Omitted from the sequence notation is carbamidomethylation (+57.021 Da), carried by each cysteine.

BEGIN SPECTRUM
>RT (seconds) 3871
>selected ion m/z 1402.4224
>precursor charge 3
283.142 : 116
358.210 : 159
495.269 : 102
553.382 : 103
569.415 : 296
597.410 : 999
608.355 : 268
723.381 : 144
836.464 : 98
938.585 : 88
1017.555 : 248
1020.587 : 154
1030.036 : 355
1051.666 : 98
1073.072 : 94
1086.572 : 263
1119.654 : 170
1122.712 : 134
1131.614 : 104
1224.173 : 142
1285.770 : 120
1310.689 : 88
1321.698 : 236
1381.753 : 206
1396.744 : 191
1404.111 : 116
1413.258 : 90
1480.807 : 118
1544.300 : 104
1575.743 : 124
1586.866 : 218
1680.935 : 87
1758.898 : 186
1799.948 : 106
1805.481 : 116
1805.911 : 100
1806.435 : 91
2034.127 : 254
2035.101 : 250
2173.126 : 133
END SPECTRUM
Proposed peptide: RIITIPPFLAYGEDGDGKDIPGQASLVFDVALLDLHNPK
Certainty: 99%
Competing matches: none found
Formula: C193H302N48O57; Calculated mass: 4204.2208 Da; Precursor mass error: +5.8 ppm; Explained intensity: 75%; Backbone bonds with an ion: 20 of 38; Source protein: Peptidyl-prolyl cis-trans isomerase FKBP9 (FKBP9, O95302); Residues: 219-257; Taxon: Homo sapiens
Explained peaks:
- y3, 358.210
- y4, 495.269
- y5, 608.355
- y6, 723.381
- y7, 836.464
- y9, 1020.587
- y10, 1119.654
- y12, 1381.753
- y13, 1480.807
- y15, 1680.935
- y19, 2034.127
- y19++, 1017.555
- y21++, 1131.614
- y23++, 1224.173
- b5, 597.410
- b8, 938.585
- b9, 1051.666
- b10, 1122.712
- b11, 1285.770
- b14, 1586.866
- b16, 1758.898
- b19++, 1030.036
- b20++, 1086.572
- a5, 569.415
- parent-NH3+++, 1396.744
- internal PGQ, 283.142

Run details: Sample species: Homo sapiens. Proteolytic enzyme: trypsin. The peptide ions were fragmented by HCD.